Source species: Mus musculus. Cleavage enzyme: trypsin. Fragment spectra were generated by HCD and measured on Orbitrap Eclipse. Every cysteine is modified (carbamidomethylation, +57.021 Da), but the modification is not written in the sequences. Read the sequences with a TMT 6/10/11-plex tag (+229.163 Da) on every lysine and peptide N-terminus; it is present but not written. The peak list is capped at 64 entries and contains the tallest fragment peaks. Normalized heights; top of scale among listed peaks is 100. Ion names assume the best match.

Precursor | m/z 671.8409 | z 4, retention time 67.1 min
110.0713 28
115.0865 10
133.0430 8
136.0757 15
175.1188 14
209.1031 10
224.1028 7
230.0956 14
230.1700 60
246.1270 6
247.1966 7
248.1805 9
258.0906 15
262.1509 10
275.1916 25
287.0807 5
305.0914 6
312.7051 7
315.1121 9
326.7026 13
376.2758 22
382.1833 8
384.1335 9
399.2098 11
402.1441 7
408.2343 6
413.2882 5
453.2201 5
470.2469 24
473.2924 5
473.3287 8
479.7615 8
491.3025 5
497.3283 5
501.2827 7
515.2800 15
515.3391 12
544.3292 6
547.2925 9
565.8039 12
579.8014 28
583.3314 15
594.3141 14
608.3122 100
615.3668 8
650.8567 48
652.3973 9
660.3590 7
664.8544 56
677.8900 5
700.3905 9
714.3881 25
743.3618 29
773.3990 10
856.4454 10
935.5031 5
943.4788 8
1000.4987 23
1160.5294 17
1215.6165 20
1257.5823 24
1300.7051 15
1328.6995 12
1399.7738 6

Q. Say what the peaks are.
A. [(608.3122, "b10++"), (230.1700, "intact tag"), (664.8544, "b11++"), (743.3618, "y6+"), (579.8014, "b9++"), (110.0713, "imm H"), (714.3881, "b12++"), (1257.5823, "y11+"), (470.2469, "y4+"), (1000.4987, "y9+"), (1215.6165, "b10+"), (1160.5294, "y10+"), (583.3314, "y5+"), (1300.7051, "a11+"), (515.2800, "b8++"), (258.0906, "int(PC)"), (175.1188, "y1+"), (230.0956, "int(PC-CO)"), (1328.6995, "b11+"), (399.2098, "y3+"), (856.4454, "y7+"), (773.3990, "b5-NH3+"), (262.1509, "y2+"), (209.1031, "int(AH)"), (547.2925, "b3+"), (315.1121, "int(PCG)"), (943.4788, "y8+"), (382.1833, "y3-NH3+"), (479.7615, "b7++"), (133.0430, "imm C(cam)"), (402.1441, "int(PCGS)"), (305.0914, "int(CGS)"), (287.0807, "int(CGS-H2O)"), (453.2201, "y4-NH3+")]

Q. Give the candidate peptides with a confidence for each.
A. TTDRSPAAEGLVPCGSLCIAHSR (99%)

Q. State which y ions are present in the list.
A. y1, y2, y3, y4, y5, y6, y7, y8, y9, y10 and y11.

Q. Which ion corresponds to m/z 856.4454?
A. Identity of m/z 856.4454: y7+ - the last 7 residues (LCIAHSR), charge 1+.

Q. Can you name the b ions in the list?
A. b3, b7, b8, b9, b10, b11 and b12.

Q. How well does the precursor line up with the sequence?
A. A theoretical m/z of 671.8416 puts the error at -1.0 ppm.